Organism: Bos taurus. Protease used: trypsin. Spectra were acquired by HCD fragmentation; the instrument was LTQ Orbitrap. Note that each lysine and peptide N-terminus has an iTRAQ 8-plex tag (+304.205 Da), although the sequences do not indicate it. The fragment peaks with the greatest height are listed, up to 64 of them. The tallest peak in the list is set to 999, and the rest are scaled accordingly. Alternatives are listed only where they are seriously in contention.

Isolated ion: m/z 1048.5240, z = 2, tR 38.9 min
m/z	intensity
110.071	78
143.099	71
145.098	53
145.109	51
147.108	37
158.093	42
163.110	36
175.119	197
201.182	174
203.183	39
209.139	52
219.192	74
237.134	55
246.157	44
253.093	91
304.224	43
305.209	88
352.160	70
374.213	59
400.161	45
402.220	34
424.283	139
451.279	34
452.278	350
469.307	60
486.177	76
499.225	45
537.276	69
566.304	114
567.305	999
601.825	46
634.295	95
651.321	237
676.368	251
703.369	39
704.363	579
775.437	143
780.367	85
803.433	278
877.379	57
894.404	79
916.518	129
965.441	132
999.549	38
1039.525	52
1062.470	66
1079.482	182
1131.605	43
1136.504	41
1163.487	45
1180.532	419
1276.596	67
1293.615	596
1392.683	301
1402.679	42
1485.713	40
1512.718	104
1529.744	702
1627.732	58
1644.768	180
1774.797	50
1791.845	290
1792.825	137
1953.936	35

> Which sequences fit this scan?
1. FDHVITNANENYQAR (0.99)

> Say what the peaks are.
175.119 y1 | 246.157 y2 | 374.213 y3 | 537.276 y4 | 651.321 y5 | 780.367 y6 | 894.404 y7 | 965.441 y8 | 1079.482 y9 | 1180.532 y10 | 1293.615 y11 | 1392.683 y12 | 1529.744 y13 | 1644.768 y14 | 452.278 b1 | 567.305 b2 | 704.363 b3 | 803.433 b4 | 916.518 b5 | 1131.605 b7 | 566.304 b7(2+) | 601.825 b8(2+) | 158.093 y1-17 | 634.295 y5-17 | 877.379 y7-17 | 1276.596 y11-17 | 1512.718 y13-17 | 1627.732 y14-17 | 999.549 b6-18 | 424.283 a1 | 676.368 a3 | 775.437 a4 | 1039.525 prec-18(2+) | 209.139 int HV-28 | 237.134 int HV | 253.093 int DH | 352.160 int DHV | 110.071 imm H

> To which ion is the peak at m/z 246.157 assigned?
m/z 246.157 = y2; the last 2 residues (AR), charge 1+.

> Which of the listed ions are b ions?
b1, b2, b3, b4, b5, b7 and b8.

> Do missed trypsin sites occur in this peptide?
No.

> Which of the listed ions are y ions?
y1, y2, y3, y4, y5, y6, y7, y8, y9, y10, y11, y12, y13 and y14.